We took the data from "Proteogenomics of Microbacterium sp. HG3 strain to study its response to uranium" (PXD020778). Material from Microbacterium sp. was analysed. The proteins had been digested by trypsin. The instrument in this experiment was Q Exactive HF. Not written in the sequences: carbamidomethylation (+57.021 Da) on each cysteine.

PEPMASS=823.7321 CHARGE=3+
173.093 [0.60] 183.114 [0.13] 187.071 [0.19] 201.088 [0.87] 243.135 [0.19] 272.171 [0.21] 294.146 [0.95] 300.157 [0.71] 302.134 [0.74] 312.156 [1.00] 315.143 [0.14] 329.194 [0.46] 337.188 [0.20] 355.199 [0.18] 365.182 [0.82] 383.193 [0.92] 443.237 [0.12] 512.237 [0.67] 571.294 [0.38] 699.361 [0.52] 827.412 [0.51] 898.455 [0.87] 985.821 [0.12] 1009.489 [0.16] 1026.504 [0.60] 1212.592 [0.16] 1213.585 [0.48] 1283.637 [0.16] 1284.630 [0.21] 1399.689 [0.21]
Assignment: [Gln->pyro-Glu]-QVTAELGELFDAWQAQQQNGPR - very high, 99%
Share of listed intensity explained: 93%
Bond coverage: 13 of 21
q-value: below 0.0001
Observed mass: 2468.174 Da
Stretches of unproven order: Q1-T3, L6-D11, P21-R22
Peak assignments:
173.093 [0.60] [int(TA)] 183.114 [0.13] [a2] 187.071 [0.19] [int(GE)] 201.088 [0.87] [int(AE)] 243.135 [0.19] [int(EL)] 272.171 [0.21] [y2] 294.146 [0.95] [b3-H2O] 300.157 [0.71] [int(ELG)] 302.134 [0.74] [int(TAE)] 312.156 [1.00] [b3] 315.143 [0.14] [int(WQ)] 329.194 [0.46] [y3] 337.188 [0.20] [?] 355.199 [0.18] [a4] 365.182 [0.82] [b4-H2O] 383.193 [0.92] [b4] 443.237 [0.12] [y4] 512.237 [0.67] [b5] 571.294 [0.38] [y5] 699.361 [0.52] [y6] 827.412 [0.51] [y7] 898.455 [0.87] [y8] 985.821 [0.12] [?] 1009.489 [0.16] [y9-NH3] 1026.504 [0.60] [y9] 1212.592 [0.16] [y10] 1213.585 [0.48] [?] 1283.637 [0.16] [y11] 1284.630 [0.21] [y11 13C] 1399.689 [0.21] [?]